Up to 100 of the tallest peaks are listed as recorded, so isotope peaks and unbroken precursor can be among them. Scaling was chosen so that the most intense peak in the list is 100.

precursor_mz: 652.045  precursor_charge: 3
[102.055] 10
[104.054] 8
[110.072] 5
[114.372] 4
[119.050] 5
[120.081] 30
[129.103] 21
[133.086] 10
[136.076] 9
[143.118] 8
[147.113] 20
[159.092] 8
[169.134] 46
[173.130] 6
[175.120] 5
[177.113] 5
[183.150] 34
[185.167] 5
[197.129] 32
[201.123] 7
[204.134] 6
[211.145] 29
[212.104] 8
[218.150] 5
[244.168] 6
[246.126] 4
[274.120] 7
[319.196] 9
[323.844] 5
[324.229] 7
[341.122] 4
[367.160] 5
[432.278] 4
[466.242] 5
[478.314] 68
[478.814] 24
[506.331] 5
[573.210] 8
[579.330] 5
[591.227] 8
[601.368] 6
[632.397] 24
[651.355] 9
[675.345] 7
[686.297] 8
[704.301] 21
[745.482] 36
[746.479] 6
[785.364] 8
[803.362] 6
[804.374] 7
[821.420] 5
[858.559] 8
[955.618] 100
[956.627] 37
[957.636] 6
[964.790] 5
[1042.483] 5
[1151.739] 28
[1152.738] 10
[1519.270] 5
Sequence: EGMSWIVPVPLLSLLTAK
Estimated confidence: very high
Chemical formula: C92H152N20O24S
Monoisotopic mass: 1953.1009 Da
Matched intensity: 76%
Cleavages seen: 11 of 17
Observed mass: 1953.113 Da
Stretches of unproven order: E1-W5, P8-V9, S13-L14
Fragment matches:
147.113,y1 +K
218.150,y2 +A
319.196,y3 +T
432.278,y4 +L
632.397,y6 +SL
745.482,y7 +L
858.559,y8 +L
955.618,y9 +P
478.314,y9^2+
1151.739,y11 +PV
591.227,b5
704.301,b6 +I
803.362,b7 +V
129.103,y1-18
201.123,y2-17
573.210,b5-18
686.297,b6-18
785.364,b7-18
102.055,a1
169.134,int VP-28
183.150,int PL-28
197.129,int VP
211.145,int PL
274.120,int SW
324.229,int PLL
104.054,Imm-M
159.092,Imm-W
478.814,y9^2+ M+1
956.627,y9 M+1
957.636,y9 M+2
1152.738,y11 M+1

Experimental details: The sample was sourced from Homo sapiens. Sample details: material: cell line; strain: IGROV1CP. enzyme=trypsin. Ion dissociation was performed by HCD.